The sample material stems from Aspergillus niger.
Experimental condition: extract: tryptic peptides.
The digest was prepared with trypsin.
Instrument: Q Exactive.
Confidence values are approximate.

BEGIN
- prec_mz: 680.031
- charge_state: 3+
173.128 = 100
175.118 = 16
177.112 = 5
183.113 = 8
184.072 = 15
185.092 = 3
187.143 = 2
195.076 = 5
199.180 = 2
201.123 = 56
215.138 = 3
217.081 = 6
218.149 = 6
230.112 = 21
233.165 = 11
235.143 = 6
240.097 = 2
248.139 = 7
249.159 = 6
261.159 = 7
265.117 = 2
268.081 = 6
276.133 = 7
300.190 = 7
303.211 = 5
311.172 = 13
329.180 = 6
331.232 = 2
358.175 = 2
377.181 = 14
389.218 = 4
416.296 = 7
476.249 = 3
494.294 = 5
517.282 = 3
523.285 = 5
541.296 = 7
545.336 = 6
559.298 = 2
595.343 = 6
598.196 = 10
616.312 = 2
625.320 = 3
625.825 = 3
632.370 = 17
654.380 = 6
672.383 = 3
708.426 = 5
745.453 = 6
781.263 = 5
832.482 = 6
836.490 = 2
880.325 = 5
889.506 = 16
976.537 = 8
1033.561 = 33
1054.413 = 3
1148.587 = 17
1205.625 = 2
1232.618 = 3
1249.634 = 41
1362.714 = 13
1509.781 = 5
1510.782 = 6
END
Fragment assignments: 175.12 (y1) | 303.21 (y2) | 416.30 (y3) | 545.34 (y4) | 632.37 (y5) | 745.45 (y6) | 832.48 (y7) | 889.51 (y8) | 976.54 (y9) | 1033.56 (y10) | 517.28 (y10++) | 1148.59 (y11) | 1249.63 (y12) | 625.32 (y12++) | 1362.71 (y13) | 1509.78 (y14) | 201.12 (b2) | 300.19 (b3) | 1232.62 (y12-NH3) | 616.31 (y12-H2O++) | 183.11 (b2-H2O) | 173.13 (a2) | 187.14 (int IT-CO) | 215.14 (int IT) | 217.08 (int TD) | 230.11 (int TQ) | 233.17 (int FI-CO) | 248.14 (int QF-CO) | 261.16 (int FI) | 276.13 (int QF) | 311.17 (int VTQ-H2O) | 329.18 (int VTQ) | 377.18 (int TQF) | 389.22 (int QFI) | 476.25 (int VTQF) | 625.83 (y12++ isotope) | 1510.78 (y14 isotope)
Top candidate: TVVTQFITDGSGSLSEIKR
Reliability: 99%
Mods: none | Share of listed intensity explained: 79% | Bonds covered: 16 of 18 | Measured neutral mass: 2037.071 Da | Termini: one end was not made by the enzyme